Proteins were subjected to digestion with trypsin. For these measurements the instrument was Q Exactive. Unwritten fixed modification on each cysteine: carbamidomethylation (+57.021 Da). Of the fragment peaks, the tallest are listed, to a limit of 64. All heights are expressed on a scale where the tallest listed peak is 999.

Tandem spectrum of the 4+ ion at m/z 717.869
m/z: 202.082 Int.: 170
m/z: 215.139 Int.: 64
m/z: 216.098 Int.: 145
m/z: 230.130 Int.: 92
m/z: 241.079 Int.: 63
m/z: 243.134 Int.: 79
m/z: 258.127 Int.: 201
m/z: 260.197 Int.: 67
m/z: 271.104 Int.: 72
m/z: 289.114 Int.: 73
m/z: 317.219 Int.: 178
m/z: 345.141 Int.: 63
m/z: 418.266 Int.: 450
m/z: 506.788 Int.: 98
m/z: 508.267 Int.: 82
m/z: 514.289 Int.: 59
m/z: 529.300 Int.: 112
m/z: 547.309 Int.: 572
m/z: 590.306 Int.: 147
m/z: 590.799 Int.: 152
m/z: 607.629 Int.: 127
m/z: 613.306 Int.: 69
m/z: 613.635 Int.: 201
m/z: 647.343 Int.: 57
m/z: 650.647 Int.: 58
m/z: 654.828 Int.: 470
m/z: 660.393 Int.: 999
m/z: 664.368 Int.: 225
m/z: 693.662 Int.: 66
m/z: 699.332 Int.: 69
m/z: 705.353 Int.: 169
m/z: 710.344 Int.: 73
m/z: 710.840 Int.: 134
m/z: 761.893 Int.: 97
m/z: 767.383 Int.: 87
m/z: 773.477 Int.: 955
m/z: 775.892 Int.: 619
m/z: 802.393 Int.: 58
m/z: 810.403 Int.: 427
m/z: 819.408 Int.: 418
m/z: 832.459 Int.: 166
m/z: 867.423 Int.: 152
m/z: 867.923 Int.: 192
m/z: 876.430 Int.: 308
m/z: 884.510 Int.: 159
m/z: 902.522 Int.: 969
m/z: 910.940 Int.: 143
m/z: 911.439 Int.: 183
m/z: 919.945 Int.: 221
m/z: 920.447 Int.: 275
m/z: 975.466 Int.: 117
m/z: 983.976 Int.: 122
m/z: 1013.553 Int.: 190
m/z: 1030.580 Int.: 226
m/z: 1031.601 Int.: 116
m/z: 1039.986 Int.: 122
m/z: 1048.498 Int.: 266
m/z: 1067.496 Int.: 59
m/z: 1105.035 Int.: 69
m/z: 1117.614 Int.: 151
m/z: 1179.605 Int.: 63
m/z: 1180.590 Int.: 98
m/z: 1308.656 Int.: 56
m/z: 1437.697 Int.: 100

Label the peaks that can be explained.
int(SN) (202.082), int(EL-CO) (215.139), int(SQ) (216.098), a2 (230.130), int(EL) (243.134), b2 (258.127), y2 (260.197), int(SNS-H2O) (271.104), int(SNS) (289.114), y3 (317.219), int(SQE) (345.141), y4 (418.266), y9-H2O^2 (506.788), b4 (508.267), y5-H2O (529.300), y5 (547.309), b10^2 (590.306), b10^2 isotope (590.799), b16^3 (613.635), b5-NH3 (647.343), b11^2 (654.828), y6 (660.393), b5 (664.368), b18^3 (699.332), b12-H2O^2 (710.344), b12-NH3^2 (710.840), b13-NH3^2 (767.383), y7 (773.477), b13^2 (775.892), b14-H2O^2 (810.403), b14^2 (819.408), b7 (832.459), b15-H2O^2 (867.423), b15-NH3^2 (867.923), b15^2 (876.430), y8-H2O (884.510), y8 (902.522), b16-H2O^2 (910.940), b16-NH3^2 (911.439), b16^2 (919.945), b16^2 isotope (920.447), b17-NH3^2 (975.466), b17^2 (983.976), y9-NH3 (1013.553), y9 (1030.580), b18-NH3^2 (1039.986), b18^2 (1048.498), b19^2 (1105.035), y10 (1117.614), b10 (1179.605), b11 (1308.656), b12 (1437.697)

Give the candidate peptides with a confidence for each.
WAIHRPAPSYEELSNSQELLETGIK (99%)

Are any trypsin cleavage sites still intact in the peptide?
Missed cleavages: none.

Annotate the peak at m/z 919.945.
The ion b16^2 accounts for m/z 919.945: the first 16 residues (WAIHRPAPSYEELSNS), charge 2+.